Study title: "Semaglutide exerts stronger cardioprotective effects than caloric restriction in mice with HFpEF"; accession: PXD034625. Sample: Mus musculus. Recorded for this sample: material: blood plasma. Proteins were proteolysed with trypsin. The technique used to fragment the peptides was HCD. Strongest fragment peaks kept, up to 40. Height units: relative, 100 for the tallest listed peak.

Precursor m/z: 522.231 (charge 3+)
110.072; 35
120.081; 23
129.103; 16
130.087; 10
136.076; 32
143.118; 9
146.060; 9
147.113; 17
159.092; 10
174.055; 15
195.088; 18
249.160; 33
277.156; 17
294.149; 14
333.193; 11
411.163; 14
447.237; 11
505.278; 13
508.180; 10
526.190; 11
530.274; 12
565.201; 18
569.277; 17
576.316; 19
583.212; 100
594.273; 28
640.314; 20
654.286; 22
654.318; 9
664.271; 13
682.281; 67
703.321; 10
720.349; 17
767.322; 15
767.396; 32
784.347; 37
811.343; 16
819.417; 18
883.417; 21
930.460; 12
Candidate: HGTDDGVVW[+3.9949]M[+15.9949]NWK (high, 90%)
Modifications: oxidation to kynurenine on W9 and oxidation on M10 | Theoretical neutral mass: 1563.6776 Da | Share of listed intensity explained: 64% | Cleavages seen: 10 of 12 | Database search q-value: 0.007 | Protein: Fibrinogen beta chain (Fgb, Q8K0E8) | Species: Mus musculus | Stretches of unproven order: H1-G2, T3-D4
Marked peaks: 110.072 is H immonium, 129.103 is y1-18, 130.087 is y1-17, 147.113 is y1, 159.092 is W immonium, 195.088 is b2, 333.193 is y2, 411.163 is b4, 447.237 is y3, 508.180 is b5-18, 526.190 is b5, 530.274 is y4-64, 565.201 is b6-18, 583.212 is b6, 594.273 is y4, 654.286 is a7, 664.271 is b7-18, 682.281 is b7, 720.349 is y5-64, 767.322 is y5-17, 784.347 is y5, 819.417 is y6-64, 883.417 is y6